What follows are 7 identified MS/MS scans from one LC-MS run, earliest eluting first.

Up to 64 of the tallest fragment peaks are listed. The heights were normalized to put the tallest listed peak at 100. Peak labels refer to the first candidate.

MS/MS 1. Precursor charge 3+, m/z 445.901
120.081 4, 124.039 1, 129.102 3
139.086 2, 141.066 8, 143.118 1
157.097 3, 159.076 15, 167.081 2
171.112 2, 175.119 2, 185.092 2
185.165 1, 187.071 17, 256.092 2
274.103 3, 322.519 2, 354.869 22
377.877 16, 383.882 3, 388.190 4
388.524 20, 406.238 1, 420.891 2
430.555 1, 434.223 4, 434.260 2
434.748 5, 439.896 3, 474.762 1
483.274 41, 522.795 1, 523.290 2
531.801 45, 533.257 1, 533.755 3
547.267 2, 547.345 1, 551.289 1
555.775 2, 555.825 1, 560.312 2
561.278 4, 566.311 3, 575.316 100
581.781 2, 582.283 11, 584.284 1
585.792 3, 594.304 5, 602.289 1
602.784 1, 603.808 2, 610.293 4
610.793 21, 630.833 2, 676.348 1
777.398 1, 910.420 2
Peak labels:
F immonium 120.081
int. SP-CO 157.097
a2 159.076
int. SP-H2O 167.081
y1 175.119
int. SP 185.092
b2 187.071
b3-H2O 256.092
b3 274.103
y9+++ 354.869
y10+++ 383.882
y6++ 406.238
y7++ 434.748
precursor-H2O+++ 439.896
y8-NH3++ 474.762
y8++ 483.274
y9-NH3++ 523.290
y9++ 531.801
y10-H2O++ 566.311
y10++ 575.316
y11-H2O++ 630.833
Match: GESPPGPRVHFR
Estimated confidence: very strong
Next best: none close
Residues the ladder does not order: G1-E2, P7-F11

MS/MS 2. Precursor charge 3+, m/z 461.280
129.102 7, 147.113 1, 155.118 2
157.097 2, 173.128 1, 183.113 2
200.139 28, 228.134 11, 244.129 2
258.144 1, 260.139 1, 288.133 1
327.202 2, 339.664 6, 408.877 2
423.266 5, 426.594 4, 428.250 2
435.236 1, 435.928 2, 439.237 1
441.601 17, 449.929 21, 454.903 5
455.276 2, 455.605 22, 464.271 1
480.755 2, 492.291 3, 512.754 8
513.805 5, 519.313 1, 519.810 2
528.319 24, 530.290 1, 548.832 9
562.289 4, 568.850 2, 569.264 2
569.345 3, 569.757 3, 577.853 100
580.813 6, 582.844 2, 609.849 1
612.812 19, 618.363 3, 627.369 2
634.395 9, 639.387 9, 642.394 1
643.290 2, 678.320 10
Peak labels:
y1-H2O 129.102
y1 147.113
int. VG 157.097
a2 200.139
b2 228.134
b3 327.202
y11+++ 423.266
precursor-H2O+++ 455.276
precursor-NH3+++ 455.605
y9-H2O++ 519.313
y9-NH3++ 519.810
y9++ 528.319
y10-H2O++ 568.850
y10-NH3++ 569.345
y10++ 577.853
b11-NH3++ 609.849
b11++ 618.363
y11++ 634.395
y5 642.394
Match: NLVGRSIERPLK
Estimated confidence: very strong
Next best: none close
Residues the ladder does not order: G4-I7, E8-L11

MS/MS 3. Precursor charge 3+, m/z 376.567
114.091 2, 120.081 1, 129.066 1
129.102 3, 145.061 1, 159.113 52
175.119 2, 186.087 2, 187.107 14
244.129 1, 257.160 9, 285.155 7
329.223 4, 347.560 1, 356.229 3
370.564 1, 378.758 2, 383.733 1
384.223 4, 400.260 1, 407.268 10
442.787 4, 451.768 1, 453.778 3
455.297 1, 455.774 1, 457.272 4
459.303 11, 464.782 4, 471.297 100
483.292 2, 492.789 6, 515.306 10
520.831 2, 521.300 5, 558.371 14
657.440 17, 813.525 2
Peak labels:
int. GA 129.066
a2 159.113
y1 175.119
int. GAG 186.087
b2 187.107
b3 244.129
y2-NH3 257.160
int. VGAG 285.155
y6++ 329.223
y11+++ 347.560
precursor-H2O+++ 370.564
y7++ 378.758
y8++ 407.268
y9++ 442.787
y4 459.303
y10++ 471.297
y11++ 520.831
y5 558.371
y6 657.440
y8 813.525
Match: SVGAGVVVGKVR
Estimated confidence: very strong
Next best: none close
Residues the ladder does not order: G9-V11

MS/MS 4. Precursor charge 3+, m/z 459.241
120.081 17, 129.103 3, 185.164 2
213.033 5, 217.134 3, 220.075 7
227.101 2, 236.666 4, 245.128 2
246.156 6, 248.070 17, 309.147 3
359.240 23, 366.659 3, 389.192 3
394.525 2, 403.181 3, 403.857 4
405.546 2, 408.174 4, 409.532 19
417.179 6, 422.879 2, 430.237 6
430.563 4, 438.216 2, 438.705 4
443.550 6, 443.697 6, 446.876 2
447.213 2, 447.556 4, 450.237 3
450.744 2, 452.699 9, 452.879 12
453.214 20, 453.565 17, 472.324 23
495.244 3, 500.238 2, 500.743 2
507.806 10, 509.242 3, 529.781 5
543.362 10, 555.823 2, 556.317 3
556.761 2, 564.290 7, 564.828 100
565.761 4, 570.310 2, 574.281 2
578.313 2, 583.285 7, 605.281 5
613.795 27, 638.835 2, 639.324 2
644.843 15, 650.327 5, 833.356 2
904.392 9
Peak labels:
a2 220.075
y4++ 236.666
y2 246.156
b2 248.070
b5++ 309.147
y3 359.240
b6++ 366.659
b7-H2O++ 408.174
b7++ 417.179
b8-H2O++ 443.697
b8++ 452.699
precursor-NH3+++ 453.565
y4 472.324
b9-H2O++ 500.238
y9++ 507.806
b9++ 509.242
y5 543.362
y10-H2O++ 555.823
y10-NH3++ 556.317
y10++ 564.828
y11++ 644.843
b7 833.356
b8 904.392
Match: SC(+57.02)NVRDTALLAR
Estimated confidence: very strong
Next best: none close
Residues the ladder does not order: V4-R5, A11-R12

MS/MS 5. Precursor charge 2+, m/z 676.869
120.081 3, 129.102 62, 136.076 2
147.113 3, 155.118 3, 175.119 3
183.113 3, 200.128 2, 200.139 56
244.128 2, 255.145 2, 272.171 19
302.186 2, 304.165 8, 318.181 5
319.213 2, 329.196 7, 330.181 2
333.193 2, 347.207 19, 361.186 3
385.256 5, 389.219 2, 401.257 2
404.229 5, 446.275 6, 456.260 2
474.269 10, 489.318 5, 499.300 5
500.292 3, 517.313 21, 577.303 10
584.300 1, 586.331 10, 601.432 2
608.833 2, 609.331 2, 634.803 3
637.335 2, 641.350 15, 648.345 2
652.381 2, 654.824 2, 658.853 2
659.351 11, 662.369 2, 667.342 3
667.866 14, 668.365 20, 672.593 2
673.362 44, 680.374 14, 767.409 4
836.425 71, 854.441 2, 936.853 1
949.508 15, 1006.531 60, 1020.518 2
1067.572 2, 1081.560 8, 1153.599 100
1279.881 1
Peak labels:
F immonium 120.081
Y immonium 136.076
y1 175.119
b2-NH3 183.113
b2 200.139
y2-NH3 255.145
y2 272.171
int. FGL 318.181
a3 319.213
b3-H2O 329.196
b3-NH3 330.181
int. KFG 333.193
b3 347.207
y3 385.256
b4 404.229
int. KFGL 446.275
a5 489.318
y4 499.300
b5-NH3 500.292
b5 517.313
y10++ 577.303
y5 586.331
y11++ 641.350
a6 652.381
b6-H2O 662.369
precursor-H2O++ 667.866
precursor-H2O++ M+1 668.365
y6 673.362
b6 680.374
b7 767.409
y7 836.425
b8 854.441
y8 949.508
y9 1006.531
b10 1081.560
y10 1153.599
Match: AKFGLYSSNLPR
Estimated confidence: very strong
Next best: none close
Residues the ladder does not order: none

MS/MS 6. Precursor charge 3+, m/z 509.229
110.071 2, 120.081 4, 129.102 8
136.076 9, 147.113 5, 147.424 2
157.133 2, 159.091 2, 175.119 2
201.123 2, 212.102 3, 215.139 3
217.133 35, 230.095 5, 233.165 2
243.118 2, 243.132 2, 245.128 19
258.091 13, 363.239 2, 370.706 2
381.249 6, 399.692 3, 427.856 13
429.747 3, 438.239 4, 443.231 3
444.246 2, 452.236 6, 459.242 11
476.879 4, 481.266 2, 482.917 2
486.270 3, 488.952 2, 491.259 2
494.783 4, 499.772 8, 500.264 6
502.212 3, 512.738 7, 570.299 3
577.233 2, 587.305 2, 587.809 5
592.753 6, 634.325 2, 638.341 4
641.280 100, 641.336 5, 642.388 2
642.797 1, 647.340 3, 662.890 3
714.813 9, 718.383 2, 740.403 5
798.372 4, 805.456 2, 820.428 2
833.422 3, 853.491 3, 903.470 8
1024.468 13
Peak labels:
F immonium 120.081
y1-H2O 129.102
y1 147.113
a2 217.133
int. PC(+57.02)-CO 230.095
b2 245.128
int. PC(+57.02) 258.091
y6++ 399.692
y10+++ 427.856
y11+++ 476.879
b4 502.212
y8++ 512.738
y9++ 592.753
y5 638.341
y10++ 641.280
y11++ 714.813
y6 798.372
y8 1024.468
Match: PFPC(+57.02)PEC(+57.02)GMRFK
Estimated confidence: very strong
Next best: none close
Residues the ladder does not order: P5-E6, G8-F11

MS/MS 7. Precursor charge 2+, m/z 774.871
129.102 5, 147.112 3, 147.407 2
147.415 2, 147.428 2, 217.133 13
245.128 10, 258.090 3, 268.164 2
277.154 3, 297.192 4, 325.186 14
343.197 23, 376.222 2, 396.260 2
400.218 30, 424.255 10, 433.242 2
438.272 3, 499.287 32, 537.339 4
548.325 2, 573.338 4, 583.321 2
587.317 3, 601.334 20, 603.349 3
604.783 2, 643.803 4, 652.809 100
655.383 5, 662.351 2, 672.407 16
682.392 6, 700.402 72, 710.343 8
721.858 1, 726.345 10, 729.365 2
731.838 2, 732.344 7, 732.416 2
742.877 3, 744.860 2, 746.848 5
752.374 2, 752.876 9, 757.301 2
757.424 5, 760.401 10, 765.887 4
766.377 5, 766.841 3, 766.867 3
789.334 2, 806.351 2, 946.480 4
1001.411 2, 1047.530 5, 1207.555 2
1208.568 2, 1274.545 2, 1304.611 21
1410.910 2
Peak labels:
y1-H2O 129.102
y1 147.112
a2 217.133
b2 245.128
y4 548.325
y10-H2O++ 643.803
y10++ 652.809
y11++ 726.345
int. PC(+57.02)TWPD 757.301
y6 760.401
b6 789.334
y7 946.480
b8 1001.411
y8 1047.530
y9 1207.555
y9 M+1 1208.568
b10 1274.545
y10 1304.611
Match: PFPC(+57.02)TWPDC(+57.02)LKK
Estimated confidence: very strong
Next best: none close
Residues the ladder does not order: P7-D8, C9-L10

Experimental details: The sample: run type: standard. Fragmentation | HCD. These are synthetic peptides, not a digest.